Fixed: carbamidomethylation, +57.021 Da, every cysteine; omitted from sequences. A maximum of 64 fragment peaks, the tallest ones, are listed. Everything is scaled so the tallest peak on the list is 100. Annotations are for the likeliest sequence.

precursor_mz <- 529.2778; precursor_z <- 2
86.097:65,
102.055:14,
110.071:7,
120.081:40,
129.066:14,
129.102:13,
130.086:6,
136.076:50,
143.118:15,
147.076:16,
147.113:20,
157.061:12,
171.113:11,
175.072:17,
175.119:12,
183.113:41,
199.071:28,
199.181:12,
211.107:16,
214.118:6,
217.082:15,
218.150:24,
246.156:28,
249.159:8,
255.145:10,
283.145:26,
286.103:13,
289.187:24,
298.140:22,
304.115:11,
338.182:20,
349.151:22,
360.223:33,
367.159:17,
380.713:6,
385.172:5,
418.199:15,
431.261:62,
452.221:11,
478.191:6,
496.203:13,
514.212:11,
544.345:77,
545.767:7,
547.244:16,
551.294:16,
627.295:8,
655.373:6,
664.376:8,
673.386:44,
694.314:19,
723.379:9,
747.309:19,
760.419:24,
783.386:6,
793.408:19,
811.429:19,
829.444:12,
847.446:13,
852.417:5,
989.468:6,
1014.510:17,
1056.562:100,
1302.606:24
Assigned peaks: 147.11 -> y1 +K, 218.15 -> y2 +A, 289.19 -> y3 +A, 360.22 -> y4 +A, 431.26 -> y5 +A, 544.35 -> y6 +L, 673.39 -> y7 +E, 760.42 -> y8 +S, 380.71 -> y8²⁺, 847.45 -> y9 +S, 211.11 -> b2 +[-17.0265]-QV, 298.14 -> b3 +S, 385.17 -> b4 +S, 514.21 -> b5 +E, 627.30 -> b6 +L, 129.10 -> y1-H2O, 130.09 -> y1-NH3, 655.37 -> y7-H2O, 829.44 -> y9-H2O, 367.16 -> b4-H2O, 496.20 -> b5-H2O, 183.11 -> a2, 147.08 -> internal-SS-CO, 157.06 -> internal-SS-H2O, 175.07 -> internal-SS, 199.07 -> internal-SE-H2O, 214.12 -> internal-AAA, 217.08 -> internal-SE, 286.10 -> internal-SSE-H2O, 304.12 -> internal-SSE, 86.10 -> immonium L/I, 102.06 -> immonium E
Assignment: [-17.0265]-QVSSELAAAAK
Certainty: near certain, 99%
Theoretical neutral mass: 1056.5451 Da | Mass error: -3.9 ppm | Intensity explained: 54% | Bond coverage: 9 of 10 | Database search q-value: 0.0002 | Order taken from the database: Q1-V2

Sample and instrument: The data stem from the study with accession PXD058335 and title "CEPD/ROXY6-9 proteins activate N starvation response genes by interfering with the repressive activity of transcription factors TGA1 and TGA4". Organism(s): Arabidopsis thaliana. Roots labeled with 150 µM biotin for 1 h; streptavidin bead enrichment of biotinylated proteins, SDS-PAGE in-gel trypsin digest, C18 StageTip cleanup; nanoLC-MS/MS on Q Exactive HF, DDA top10 HCD. The sample: strain: Col-0; material: root; treatment: biotin 150 µM, 1 h; extract: streptavidin pull-down of biotinylated proteins. The proteins had been digested by trypsin. Data were collected on Q Exactive HF. Processing: isotope clusters collapsed and converted to charge 1; other peaks left as measured.